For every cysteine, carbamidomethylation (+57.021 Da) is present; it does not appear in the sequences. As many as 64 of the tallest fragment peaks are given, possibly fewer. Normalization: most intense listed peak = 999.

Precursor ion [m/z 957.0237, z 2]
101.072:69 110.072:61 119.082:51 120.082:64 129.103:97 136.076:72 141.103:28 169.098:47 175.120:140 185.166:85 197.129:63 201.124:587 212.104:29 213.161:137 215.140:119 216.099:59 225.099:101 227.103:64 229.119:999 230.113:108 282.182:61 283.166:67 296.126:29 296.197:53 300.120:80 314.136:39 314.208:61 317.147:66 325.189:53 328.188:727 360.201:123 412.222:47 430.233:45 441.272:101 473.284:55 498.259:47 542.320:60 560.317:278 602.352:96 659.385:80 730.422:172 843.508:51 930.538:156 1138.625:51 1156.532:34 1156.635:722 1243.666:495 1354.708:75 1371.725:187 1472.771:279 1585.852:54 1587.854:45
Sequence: DIVLTQSPESLAVSLGQR (prob. 99%)
Modifications: none | Elemental formula: C82H141N23O29 | Calculated monoisotopic mass: 1912.0266 Da | Precursor error: +3.3 ppm | Intensity explained: 87% | Backbone bonds with an ion: 14 of 17
Identified fragments:
| m/z | ion |
|---|---|
| 175.120 | y(1) +R |
| 360.201 | y(3) +GQ |
| 473.284 | y(4) +L |
| 560.317 | y(5) +S |
| 659.385 | y(6) +V |
| 730.422 | y(7) +A |
| 843.508 | y(8) +L |
| 930.538 | y(9) +S |
| 1156.635 | y(11) +PE |
| 1243.666 | y(12) +S |
| 1371.725 | y(13) +Q |
| 1472.771 | y(14) +T |
| 1585.852 | y(15) +L |
| 229.119 | b(2) +DI |
| 328.188 | b(3) +V |
| 441.272 | b(4) +L |
| 542.320 | b(5) +T |
| 1138.625 | y(11)-H2O |
| 1354.708 | y(13)-NH3 |
| 201.124 | a(2) |
| 185.166 | int. IV-CO |
| 197.129 | int. LT-H2O |
| 212.104 | int. TQ-H2O |
| 213.161 | int. IV |
| 215.140 | int. LT |
| 216.099 | int. QS |
| 227.103 | int. PE |
| 230.113 | int. TQ |
| 296.126 | int. SPE-H2O |
| 296.197 | int. VLT-H2O |
| 314.136 | int. SPE |
| 314.208 | int. VLT |
| 317.147 | int. TQS |
| 430.233 | int. LTQS |
| 498.259 | int. PESLA |
| 101.072 | imm. Q |

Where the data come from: The sample was obtained from Equus caballus. Protease for the digest: trypsin. The instrument used was Q Exactive.